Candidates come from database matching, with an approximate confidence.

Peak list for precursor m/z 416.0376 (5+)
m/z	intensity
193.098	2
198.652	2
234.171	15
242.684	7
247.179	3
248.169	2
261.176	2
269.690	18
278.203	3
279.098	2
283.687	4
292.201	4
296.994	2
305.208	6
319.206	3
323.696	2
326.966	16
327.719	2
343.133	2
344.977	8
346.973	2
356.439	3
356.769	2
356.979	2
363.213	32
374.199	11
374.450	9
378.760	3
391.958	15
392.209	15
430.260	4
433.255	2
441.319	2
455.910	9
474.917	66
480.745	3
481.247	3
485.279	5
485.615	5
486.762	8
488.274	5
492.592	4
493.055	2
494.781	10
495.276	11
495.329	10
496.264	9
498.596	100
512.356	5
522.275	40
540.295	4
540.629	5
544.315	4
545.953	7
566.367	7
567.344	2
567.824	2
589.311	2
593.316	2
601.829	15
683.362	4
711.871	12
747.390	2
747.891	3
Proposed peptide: KKALAAAGYDVEKNNSRIK (confident)
Modifications: none | Calculated mass: 2075.1487 Da | Precursor error: +1.4 ppm | Cleavages seen: 9 of 18 | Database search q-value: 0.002 | Measured neutral mass: 2075.152 Da
Annotated peaks: 498.596 is y13+++, 474.917 is y12+++, 522.275 is y14+++, 363.213 is y9+++, 601.829 is y10++, 711.871 is y12++, 495.276 is b10++, 495.329 is b5-NH3+, 494.781 is y8++, 455.910 is y11+++, 486.762 is b10-NH3++, 566.367 is b6-NH3+, 545.953 is y15+++, 512.356 is b5+, 430.260 is y7++, 283.687 is b6-NH3++, 544.315 is y9++, 683.362 is y11++, 292.201 is b6++, 319.206 is b7-NH3++, 747.891 is y13++ M+1, 593.316 is y10-NH3++, 327.719 is b7++, 279.098 is internal YD, 248.169 is b5-NH3++, 441.319 is b4+, 747.390 is y13++

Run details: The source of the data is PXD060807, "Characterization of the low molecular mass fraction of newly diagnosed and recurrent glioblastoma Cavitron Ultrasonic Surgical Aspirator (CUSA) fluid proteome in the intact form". Biological source: Homo sapiens. Experimental condition: material: CUSA fluid from 5-ALA positive periphery; clinical group: newly diagnosed glioblastoma; extract: <10 kDa filtrate, intact peptides (FASP); pooling: pooled across patients. The spectra come from peptides that were not subjected to protease digestion. Mass spectrometer: LTQ Orbitrap Elite.